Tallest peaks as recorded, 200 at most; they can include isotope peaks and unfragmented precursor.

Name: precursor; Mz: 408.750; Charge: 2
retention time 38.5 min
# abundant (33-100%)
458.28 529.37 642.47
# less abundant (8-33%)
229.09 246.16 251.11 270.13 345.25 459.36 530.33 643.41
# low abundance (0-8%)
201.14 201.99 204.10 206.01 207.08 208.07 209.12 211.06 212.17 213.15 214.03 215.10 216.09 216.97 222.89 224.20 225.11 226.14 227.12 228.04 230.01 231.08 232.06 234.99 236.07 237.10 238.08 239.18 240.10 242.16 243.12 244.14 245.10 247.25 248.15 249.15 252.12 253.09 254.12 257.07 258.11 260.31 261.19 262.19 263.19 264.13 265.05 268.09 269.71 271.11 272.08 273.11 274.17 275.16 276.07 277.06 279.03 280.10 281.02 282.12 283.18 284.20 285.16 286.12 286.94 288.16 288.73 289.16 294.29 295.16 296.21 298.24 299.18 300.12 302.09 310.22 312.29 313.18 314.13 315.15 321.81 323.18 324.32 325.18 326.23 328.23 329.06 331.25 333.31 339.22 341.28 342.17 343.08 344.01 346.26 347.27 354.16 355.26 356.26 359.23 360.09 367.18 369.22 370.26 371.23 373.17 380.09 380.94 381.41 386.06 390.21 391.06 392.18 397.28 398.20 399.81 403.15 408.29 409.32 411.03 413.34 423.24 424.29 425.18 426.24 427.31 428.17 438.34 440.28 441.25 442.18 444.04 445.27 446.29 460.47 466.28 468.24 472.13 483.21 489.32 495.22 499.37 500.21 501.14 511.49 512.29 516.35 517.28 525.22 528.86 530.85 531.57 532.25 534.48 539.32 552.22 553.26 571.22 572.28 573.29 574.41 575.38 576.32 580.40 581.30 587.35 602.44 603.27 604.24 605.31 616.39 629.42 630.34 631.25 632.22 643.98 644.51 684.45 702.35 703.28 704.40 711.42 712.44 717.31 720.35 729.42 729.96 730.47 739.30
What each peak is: 288.16 [y2]; 458.28 [y4]; 201.14 [b2]; 359.23 [b4]; 529.37 [b6]; 642.47 [b7]; 270.13 [y2-H2O]; 254.12 [b3-H2O]; 341.28 [b4-H2O]; 360.09 [b4 13C]; 459.36 [y4 13C]; 530.33 [b6 13C]; 643.41 [b7 13C]
Ranked matches:
1) ISASGLIR (uncertain)
Precursor neutral mass: 815.485 Da

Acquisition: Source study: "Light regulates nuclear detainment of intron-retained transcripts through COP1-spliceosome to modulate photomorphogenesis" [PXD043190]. The analysed material came from Arabidopsis thaliana. Experimental condition: genotype: DCS5 overexpression (YFP tag); treatment: immunoprecipitation bait DCS5 (YFP tag). Digest: trypsin. Note that the data were acquired on Orbitrap Fusion with HCD fragmentation. MS2 resolution: low (0.5 m/z tolerance).